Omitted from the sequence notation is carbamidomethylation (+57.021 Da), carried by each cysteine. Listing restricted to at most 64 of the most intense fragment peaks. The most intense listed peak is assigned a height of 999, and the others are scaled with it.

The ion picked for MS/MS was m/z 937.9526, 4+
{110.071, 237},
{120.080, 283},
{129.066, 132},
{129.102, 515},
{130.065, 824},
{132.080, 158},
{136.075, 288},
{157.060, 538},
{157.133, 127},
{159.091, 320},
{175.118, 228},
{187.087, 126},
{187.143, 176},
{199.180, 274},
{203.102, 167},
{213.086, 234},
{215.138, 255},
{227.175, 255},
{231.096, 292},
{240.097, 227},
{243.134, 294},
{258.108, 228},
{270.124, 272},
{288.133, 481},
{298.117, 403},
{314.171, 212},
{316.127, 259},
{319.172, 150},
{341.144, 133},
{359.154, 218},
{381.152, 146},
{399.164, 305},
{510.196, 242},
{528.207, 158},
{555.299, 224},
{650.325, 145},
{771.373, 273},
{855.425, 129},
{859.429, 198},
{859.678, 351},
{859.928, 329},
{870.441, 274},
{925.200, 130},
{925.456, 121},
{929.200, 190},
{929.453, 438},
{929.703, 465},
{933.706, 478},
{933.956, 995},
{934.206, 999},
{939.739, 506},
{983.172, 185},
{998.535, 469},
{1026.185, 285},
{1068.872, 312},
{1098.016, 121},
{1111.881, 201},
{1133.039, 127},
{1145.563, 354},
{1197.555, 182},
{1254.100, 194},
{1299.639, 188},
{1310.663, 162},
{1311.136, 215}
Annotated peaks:
m/z 175.118: y1
m/z 319.172: y3
m/z 555.299: y5
m/z 771.373: y7
m/z 870.441: y8
m/z 998.535: y9
m/z 316.127: b2
m/z 298.117: b2-H2O
m/z 399.164: b3-H2O
m/z 528.207: b4-H2O
m/z 288.133: a2
m/z 933.706: p-NH3++++
m/z 314.171: int(LEA)
m/z 341.144: int(TEQ-H2O)
m/z 359.154: int(TEQ)
m/z 110.071: Imm-H
m/z 136.075: Imm-Y
m/z 159.091: Imm-W
m/z 933.956: p-NH3++++ M+1
m/z 934.206: p-NH3++++ M+2
Leading candidate: EWTEQETLLLLEALEMYKDDWNKVSEHVGSR, probability 0.60
Measured neutral mass: 3747.781 Da

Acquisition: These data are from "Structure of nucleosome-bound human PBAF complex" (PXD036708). The sample comes from Homo sapiens. Sample details: strain: Expi293F; material: purified recombinant PBAF complex bound to acetylated nucleosome; treatment: DSS cross-linking with ADP-BeF3. Digestion enzyme: trypsin. The mass spectrometer used was Q Exactive, with HCD as the fragmentation method.